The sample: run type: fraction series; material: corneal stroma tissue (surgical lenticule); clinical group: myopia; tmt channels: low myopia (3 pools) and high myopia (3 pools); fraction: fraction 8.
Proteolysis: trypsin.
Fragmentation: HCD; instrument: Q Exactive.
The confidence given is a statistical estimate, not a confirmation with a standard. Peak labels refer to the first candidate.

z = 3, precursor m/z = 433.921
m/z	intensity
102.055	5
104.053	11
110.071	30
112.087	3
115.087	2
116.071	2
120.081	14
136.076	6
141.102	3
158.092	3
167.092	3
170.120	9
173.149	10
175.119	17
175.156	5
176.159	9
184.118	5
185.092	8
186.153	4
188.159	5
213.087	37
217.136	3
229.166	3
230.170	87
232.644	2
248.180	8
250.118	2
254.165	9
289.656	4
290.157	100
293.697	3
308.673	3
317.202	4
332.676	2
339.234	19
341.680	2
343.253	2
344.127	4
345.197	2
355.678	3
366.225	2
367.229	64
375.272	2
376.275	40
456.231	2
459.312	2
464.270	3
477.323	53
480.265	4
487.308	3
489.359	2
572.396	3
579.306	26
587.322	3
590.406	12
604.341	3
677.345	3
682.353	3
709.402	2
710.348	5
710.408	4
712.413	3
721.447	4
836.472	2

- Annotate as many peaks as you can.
  104.053 imm M, 110.071 imm H, 184.118 b1++, 185.092 internal-PD-CO, 213.087 internal-PD, 230.170 tag ion, 232.644 b2++, 290.157 b3++, 339.234 a1, 344.127 internal-PDM, 355.678 b4++, 367.229 b1, 376.275 y1, 459.312 y2-H2O, 477.323 y2, 572.396 y3-H2O, 579.306 b3, 590.406 y3, 682.353 a4, 710.348 b4, 721.447 y4, 836.472 y5

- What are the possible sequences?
    (tmt)-HPDMLTK(tmt) (high, 99%)

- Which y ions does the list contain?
  y1, y2, y3, y4 and y5.

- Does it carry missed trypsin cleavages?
  None.

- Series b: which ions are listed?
  b1, b2, b3 and b4.